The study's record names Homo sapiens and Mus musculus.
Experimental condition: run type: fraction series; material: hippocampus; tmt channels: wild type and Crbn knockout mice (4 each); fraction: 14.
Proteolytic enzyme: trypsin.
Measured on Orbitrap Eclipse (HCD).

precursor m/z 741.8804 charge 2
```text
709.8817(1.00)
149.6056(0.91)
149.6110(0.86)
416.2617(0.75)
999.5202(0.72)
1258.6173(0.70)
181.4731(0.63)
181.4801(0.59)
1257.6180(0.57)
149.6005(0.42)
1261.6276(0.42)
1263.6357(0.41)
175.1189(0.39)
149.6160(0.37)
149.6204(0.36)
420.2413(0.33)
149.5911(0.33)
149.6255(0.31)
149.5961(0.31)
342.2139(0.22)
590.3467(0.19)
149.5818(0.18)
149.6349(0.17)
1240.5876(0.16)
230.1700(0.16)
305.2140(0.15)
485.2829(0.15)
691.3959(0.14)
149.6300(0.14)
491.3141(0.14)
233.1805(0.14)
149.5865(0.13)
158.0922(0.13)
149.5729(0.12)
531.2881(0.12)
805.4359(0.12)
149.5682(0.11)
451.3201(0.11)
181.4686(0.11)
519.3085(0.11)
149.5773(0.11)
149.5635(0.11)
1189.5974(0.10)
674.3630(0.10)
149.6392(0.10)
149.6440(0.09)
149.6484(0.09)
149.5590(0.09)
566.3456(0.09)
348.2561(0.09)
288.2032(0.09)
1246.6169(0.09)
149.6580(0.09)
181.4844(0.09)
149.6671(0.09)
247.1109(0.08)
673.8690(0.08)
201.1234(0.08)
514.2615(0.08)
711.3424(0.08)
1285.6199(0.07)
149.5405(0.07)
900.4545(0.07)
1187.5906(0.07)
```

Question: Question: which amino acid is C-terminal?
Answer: R = arginine.

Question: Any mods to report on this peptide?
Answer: Yes. Modification list: a TMTpro tag on the N-terminus and oxidation on M6.

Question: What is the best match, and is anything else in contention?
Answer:
1. [TMTpro]-DVATNM[Oxidation]DQIR: 0.99

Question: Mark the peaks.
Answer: 158.0922 y1-NH3, 175.1189 y1, 288.2032 y2, 305.2140 cleaved tag, 416.2617 y3, 420.2413 b1, 491.3141 a2, 514.2615 y4-NH3, 519.3085 b2, 531.2881 y4, 590.3467 b3, 691.3959 b4, 709.8817 parent-CH4SO++, 805.4359 b5, 900.4545 y8-CH4SO, 999.5202 y9-CH4SO

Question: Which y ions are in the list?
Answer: y1, y2, y3 and y4.